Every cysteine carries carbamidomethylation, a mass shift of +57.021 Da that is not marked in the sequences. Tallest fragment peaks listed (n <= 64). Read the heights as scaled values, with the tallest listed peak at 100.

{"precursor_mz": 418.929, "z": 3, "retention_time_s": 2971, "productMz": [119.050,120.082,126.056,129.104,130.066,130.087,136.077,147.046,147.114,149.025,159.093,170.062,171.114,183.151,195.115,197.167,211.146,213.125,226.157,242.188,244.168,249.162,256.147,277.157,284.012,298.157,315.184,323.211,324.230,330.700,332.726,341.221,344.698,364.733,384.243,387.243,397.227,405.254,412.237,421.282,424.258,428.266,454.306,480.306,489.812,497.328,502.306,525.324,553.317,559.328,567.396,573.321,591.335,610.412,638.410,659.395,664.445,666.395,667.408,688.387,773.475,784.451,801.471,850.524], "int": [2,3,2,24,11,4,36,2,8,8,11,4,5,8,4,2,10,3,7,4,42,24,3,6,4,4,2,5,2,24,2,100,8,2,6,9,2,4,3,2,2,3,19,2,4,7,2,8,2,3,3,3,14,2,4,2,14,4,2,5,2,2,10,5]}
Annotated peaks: 147.11 -> y1 +K | 244.17 -> y2 +P | 341.22 -> y3 +P | 171.11 -> y3^2 | 454.31 -> y4 +L | 567.40 -> y5 +L | 664.45 -> y6 +P | 332.73 -> y6^2 | 850.52 -> y7 +W | 489.81 -> y8^2 +K | 277.16 -> b2 +YI | 405.25 -> b3 +K | 591.34 -> b4 +W | 688.39 -> b5 +P | 344.70 -> b5^2 | 801.47 -> b6 +L | 129.10 -> y1-H2O | 130.09 -> y1-NH3 | 226.16 -> y2-H2O | 323.21 -> y3-H2O | 387.24 -> b3-H2O | 573.32 -> b4-H2O | 784.45 -> b6-NH3 | 249.16 -> a2 | 773.48 -> a6 | 183.15 -> PL-CO internal | 195.12 -> PP internal | 211.15 -> PL internal | 242.19 -> IK internal | 315.18 -> KW internal | 324.23 -> PLL internal | 397.23 -> WPL internal | 412.24 -> KWP internal | 421.28 -> PLLP internal | 428.27 -> IKW internal | 525.32 -> IKWP internal | 136.08 -> immonium Y | 159.09 -> immonium W
First choice: YIKWPLLPPK 99%
Mods: none; Elemental formula: C65H99N13O12; Theoretical neutral mass: 1253.7536 Da; Explained intensity: 79%; Protein: ATP-dependent RNA helicase SUPV3L1, mitochondrial (SUPV3L1, Q8IYB8); Protein's organism: Homo sapiens; Measured neutral mass: 1253.765 Da; Residues the ladder does not order: Y1-I2

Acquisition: The origin of the sample is Homo sapiens. Protein cleavage by trypsin. Fragment ions were generated by HCD.